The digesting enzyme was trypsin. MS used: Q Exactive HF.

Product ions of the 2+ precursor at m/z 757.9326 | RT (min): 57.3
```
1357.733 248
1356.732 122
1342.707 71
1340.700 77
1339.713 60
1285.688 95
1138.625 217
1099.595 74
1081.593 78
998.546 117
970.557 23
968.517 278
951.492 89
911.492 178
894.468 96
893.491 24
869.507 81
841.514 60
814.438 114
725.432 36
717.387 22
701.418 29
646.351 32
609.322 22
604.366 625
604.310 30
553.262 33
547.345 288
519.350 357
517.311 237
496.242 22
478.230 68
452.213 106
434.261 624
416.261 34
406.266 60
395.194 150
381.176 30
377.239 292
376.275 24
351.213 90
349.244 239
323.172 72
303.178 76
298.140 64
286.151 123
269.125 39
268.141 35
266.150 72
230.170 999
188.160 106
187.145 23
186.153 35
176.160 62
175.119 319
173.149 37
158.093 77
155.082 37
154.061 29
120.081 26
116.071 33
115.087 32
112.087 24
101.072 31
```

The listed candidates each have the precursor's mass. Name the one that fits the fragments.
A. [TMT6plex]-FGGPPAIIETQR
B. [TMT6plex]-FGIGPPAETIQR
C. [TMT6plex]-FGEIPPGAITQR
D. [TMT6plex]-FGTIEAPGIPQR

Option B, [TMT6plex]-FGIGPPAETIQR.

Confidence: confident
Peaks accounted for: imm(Q) (101.072); imm(R-NH3) (112.087); imm(F) (120.081); int. GP (155.082); y1-NH3 (158.093); y1 (175.119); tag ion (230.170); int. PPA (266.150); y2-NH3 (286.151); int. PAE (298.140); y2 (303.178); int. GPPA (323.172); a1 (349.244); b1 (377.239); int. PPAE (395.194); a2 (406.266); y3 (416.261); b2 (434.261); int. PPAET (496.242); y4 (517.311); a3 (519.350); b3 (547.345); b4 (604.366); int. PPAETI (609.322); y5 (646.351); b5 (701.418); y6 (717.387); y7 (814.438); a7 (841.514); b7 (869.507); y8-H2O (893.491); y8-NH3 (894.468); y8 (911.492); y9-NH3 (951.492); y9 (968.517); a8 (970.557); b8 (998.546); y10 (1081.593); b9 (1099.595); y11 (1138.625)